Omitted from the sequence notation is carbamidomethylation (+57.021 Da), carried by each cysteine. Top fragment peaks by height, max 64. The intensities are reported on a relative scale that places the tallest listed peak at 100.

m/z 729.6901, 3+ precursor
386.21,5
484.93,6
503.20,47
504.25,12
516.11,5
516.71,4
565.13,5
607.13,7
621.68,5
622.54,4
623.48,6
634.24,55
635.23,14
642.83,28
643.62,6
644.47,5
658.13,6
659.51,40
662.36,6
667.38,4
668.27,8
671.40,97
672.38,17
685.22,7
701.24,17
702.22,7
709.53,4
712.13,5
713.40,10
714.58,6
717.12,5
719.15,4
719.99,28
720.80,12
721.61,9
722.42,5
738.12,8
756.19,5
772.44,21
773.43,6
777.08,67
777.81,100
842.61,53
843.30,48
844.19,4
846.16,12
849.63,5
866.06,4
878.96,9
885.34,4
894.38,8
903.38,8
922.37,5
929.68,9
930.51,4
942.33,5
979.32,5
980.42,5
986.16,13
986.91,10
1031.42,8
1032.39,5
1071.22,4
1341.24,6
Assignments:
503.20  y5
634.24  y6 +M
903.38  y9 +GLV
1031.42  y11 +GA
516.11  y11++
843.30  b8
642.83  b14++
671.40  b15++ +G
777.81  b17++ +LV
842.61  b18++ +M
885.34  y9-H2O
662.36  b15-H2O++
504.25  y5 M+1
635.23  y6 M+1
844.19  b8 M+1
1032.39  y11 M+1
Candidate peptides:
1. LAAAMEQQGQAGGAGLVMPDGSK 90%
Monoisotopic mass: 2186.0460 Da
Matched intensity: 52%
Backbone bonds with an ion: 6 of 22
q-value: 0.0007
From protein: Protein-export protein SecB (secB, A0A1C0XGZ3)
Observed mass: 2186.048 Da
Residues the ladder does not order: L1-Q8, G9-G12, G13-A14, L16-V17, P19-K23

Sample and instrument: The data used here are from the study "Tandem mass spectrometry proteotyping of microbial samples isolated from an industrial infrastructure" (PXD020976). Cell pellets lysed in LDS buffer with bead-beating, short SDS-PAGE migration, in-gel trypsin digestion, nanoLC C18 gradient, LTQ-Orbitrap XL MS/MS. The digest was prepared with trypsin. MS2 resolution: low (0.5 m/z tolerance).